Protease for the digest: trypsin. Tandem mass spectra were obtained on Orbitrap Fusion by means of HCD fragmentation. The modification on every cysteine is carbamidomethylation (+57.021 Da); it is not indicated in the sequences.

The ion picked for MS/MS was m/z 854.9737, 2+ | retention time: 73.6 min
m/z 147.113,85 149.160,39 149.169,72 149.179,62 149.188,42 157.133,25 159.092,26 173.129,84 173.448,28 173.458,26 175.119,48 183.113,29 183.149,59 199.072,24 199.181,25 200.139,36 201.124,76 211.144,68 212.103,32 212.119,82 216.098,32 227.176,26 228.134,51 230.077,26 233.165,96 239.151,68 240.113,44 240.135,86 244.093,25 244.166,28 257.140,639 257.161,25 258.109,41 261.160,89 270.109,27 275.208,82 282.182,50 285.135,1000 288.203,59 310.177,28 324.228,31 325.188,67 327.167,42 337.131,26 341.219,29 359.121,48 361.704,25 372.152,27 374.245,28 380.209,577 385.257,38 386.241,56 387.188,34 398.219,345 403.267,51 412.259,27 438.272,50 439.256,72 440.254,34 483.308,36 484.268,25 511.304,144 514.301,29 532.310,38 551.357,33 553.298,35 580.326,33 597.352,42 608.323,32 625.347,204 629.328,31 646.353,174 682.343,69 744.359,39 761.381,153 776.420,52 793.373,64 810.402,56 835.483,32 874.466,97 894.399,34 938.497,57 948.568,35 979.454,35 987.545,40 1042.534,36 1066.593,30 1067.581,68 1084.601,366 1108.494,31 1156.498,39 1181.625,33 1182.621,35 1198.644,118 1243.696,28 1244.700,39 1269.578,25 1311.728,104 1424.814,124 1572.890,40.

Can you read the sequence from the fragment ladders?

A neutral mass of 1707.933 Da follows from the precursor at m/z 854.9737 with charge 2+.

y ladder, starting at 19.018 for water plus a proton, read from the C-terminus:
y1 147.113: +128.095 = K
y2 275.208: +128.095 = K
y3 403.267: +128.059 = Q
y4 532.310: +129.043 = E
y5 646.353: +114.043 = N
y6 761.381: +115.028 = D
y7 874.466: +113.085 = L/I
y8 987.545: +113.079 = L/I
y9 1084.601: +97.056 = P
y10 1198.644: +114.043 = N
y11 1311.728: +113.084 = L/I
y12 1424.814: +113.086 = L/I
Difference between MH+ and the last y ion: 284.13 = a gap consistent with F + H

Reading the b ions from the N-terminus, with a proton (1.007) as the start:
b2 285.135: +284.128 = a gap consistent with F + H
b3 398.219: +113.084 = L/I
b4 511.304: +113.085 = L/I
b5 625.347: +114.043 = N
b7 835.483: +210.136 = a gap consistent with L/I + P
b8 948.568: +113.085 = L/I

Together the steps give (284.128 Da)LLNPLLDNEQKK, with each open stretch written as its mass. Mass does not tell L from I, so L stands for either.

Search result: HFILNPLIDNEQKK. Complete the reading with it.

- HF: calculated 284.127, observed 284.128
Whole peptide: calculated 1707.931 Da, measured 1707.933.

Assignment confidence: very strong
Marked peaks: 285.135 = b2; 257.140 = a2; 380.209 = b3-H2O; 1084.601 = y9; 398.219 = b3; 625.347 = b5; 646.353 = y5; 761.381 = y6; 511.304 = b4; 1424.814 = y12; 1198.644 = y10; 1311.728 = y11; 874.466 = y7; 233.165 = int(FI-CO); 261.160 = int(FI); 147.113 = y1; 275.208 = y2; 439.256 = int(PLID); 682.343 = int(PLIDNE); 1067.581 = y9-NH3; 211.144 = int(PL); 325.188 = int(LNP); 183.149 = int(PL-CO); 386.241 = y3-NH3; 403.267 = y3; 228.134 = int(LN); 438.272 = int(ILNP); 359.121 = int(DNE); 597.352 = a5; 258.109 = int(EQ); 987.545 = y8; 744.359 = y6-NH3; 385.257 = y3-H2O; 532.310 = y4; 200.139 = int(LN-CO); 483.308 = a4; 948.568 = b8; 1182.621 = y10-NH3 isotope; 553.298 = int(PLIDN); 1181.625 = y10-NH3; 212.103 = int(NP); 835.483 = b7; 216.098 = int(NE-CO); 608.323 = b5-NH3; 629.328 = y5-NH3; 324.228 = int(PLI); 1066.593 = y9-H2O; 514.301 = y4-H2O; 341.219 = int(ILN); 374.245 = int(FIL); 372.152 = int(NEQ); 230.077 = int(DN); 227.176 = int(IL); 244.093 = int(NE); 199.181 = int(IL-CO); 257.161 = int(QK)